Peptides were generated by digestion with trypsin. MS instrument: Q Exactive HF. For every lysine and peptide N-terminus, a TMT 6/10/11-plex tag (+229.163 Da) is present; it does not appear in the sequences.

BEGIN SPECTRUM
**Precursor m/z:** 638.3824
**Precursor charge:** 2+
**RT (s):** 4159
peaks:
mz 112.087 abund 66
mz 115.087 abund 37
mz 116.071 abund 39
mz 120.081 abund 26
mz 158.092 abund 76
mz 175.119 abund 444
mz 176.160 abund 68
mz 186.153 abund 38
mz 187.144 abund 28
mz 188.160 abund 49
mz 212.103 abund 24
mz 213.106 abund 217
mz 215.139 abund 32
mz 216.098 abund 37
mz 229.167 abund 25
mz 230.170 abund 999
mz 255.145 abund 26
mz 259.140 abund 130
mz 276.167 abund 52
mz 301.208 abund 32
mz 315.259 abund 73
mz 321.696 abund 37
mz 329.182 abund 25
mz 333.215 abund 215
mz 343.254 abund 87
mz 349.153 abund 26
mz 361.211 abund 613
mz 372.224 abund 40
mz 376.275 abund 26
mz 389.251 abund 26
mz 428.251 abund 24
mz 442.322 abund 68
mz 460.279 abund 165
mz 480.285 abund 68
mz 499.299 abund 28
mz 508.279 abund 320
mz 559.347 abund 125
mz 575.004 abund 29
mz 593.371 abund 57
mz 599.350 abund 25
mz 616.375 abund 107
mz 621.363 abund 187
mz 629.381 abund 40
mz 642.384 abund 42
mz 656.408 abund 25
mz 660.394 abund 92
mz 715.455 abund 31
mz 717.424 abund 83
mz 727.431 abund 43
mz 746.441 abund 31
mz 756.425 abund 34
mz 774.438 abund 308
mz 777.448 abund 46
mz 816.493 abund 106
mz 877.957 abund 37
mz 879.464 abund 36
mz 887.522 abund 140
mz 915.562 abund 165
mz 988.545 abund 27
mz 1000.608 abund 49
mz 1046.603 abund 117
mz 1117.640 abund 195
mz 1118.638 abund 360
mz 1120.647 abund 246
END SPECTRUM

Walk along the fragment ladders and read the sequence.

Precursor neutral mass is 1274.750 Da (m/z 638.3824, charge state 2+).

With water plus a proton (19.018) as the starting point, the y ladder from the C-terminus reads:
y1 175.119: +156.101 = R
y2 276.167: +101.048 = T
y3 389.251: +113.084 = L/I
y5 616.375: +227.124 = possibly A + R, or L/I + N, or Q + V
y6 717.424: +101.049 = T
y7 816.493: +99.069 = V
y8 915.562: +99.069 = V
What remains between the final y ion and the whole peptide (MH+)? 360.20 = M with the terminal +229.16

b series, N-terminal end first, starting from the mass of a proton (1.007):
b1 361.211: +360.204 = M with the terminal +229.16
b2 460.279: +99.068 = V
b3 559.347: +99.068 = V
b4 660.394: +101.047 = T
b5 774.438: +114.044 = N
b6 887.522: +113.084 = L/I
b7 1000.608: +113.086 = L/I
MH+ minus water minus the last b ion: 257.14 = possibly R + T

MVVTNLLTR matches; calculated mass 1274.758 Da. Telling L from I takes more than these masses.

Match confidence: confident, 99%
Peaks accounted for: imm. R-NH3 (112.087); y1-NH3 (158.092); y1 (175.119); int LT-CO (187.144); int LT (215.139); int TN (216.098); cleaved tag (230.170); y2-NH3 (259.140); y2 (276.167); int TNL (329.182); a1 (333.215); b1 (361.211); y3-NH3 (372.224); y3 (389.251); int VTNL (428.251); b2 (460.279); b3 (559.347); y5-NH3 (599.350); y5 (616.375); p-H2O(2+) (629.381); b4-H2O (642.384); b4 (660.394); y6 (717.424); a5 (746.441); b5-H2O (756.425); b5 (774.438); y7 (816.493); b6 (887.522); y8 (915.562); b7 (1000.608)